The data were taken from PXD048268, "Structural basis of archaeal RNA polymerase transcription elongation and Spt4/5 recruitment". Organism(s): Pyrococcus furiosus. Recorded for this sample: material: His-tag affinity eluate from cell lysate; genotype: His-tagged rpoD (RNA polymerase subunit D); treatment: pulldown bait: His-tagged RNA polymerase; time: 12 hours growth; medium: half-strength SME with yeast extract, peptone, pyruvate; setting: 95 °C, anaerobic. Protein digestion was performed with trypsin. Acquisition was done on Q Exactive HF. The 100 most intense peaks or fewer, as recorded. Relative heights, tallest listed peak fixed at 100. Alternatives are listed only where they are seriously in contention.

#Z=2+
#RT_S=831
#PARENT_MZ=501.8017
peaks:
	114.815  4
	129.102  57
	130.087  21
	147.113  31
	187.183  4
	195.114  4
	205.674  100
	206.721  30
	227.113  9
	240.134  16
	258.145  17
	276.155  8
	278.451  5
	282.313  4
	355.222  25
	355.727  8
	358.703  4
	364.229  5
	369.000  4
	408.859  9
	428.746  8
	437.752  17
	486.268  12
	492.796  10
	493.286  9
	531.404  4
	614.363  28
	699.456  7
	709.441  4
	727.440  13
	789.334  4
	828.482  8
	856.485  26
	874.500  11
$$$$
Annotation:
129.102 → y(1)-H2O
130.087 → y(1)-NH3
147.113 → y(1)
227.113 → b(2)-NH3
258.145 → y(2)-H2O
276.155 → y(2)
355.222 → b(6)-H2O++
355.727 → b(6)-H2O++ iso1
364.229 → b(6)++
428.746 → b(7)++
486.268 → b(4)
492.796 → precursor-H2O++
493.286 → precursor-NH3++
614.363 → b(5)
699.456 → a(6)
709.441 → b(6)-H2O
727.440 → b(6)
856.485 → b(7)
Interpretation: SRLEKLEK
Chance of being right: 95%
Competing matches: none found
Formula: C43H79N13O14
Theoretical neutral mass: 1001.5869 Da
Bonds covered: 4 of 7
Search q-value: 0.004
Neutral mass: 1001.589 Da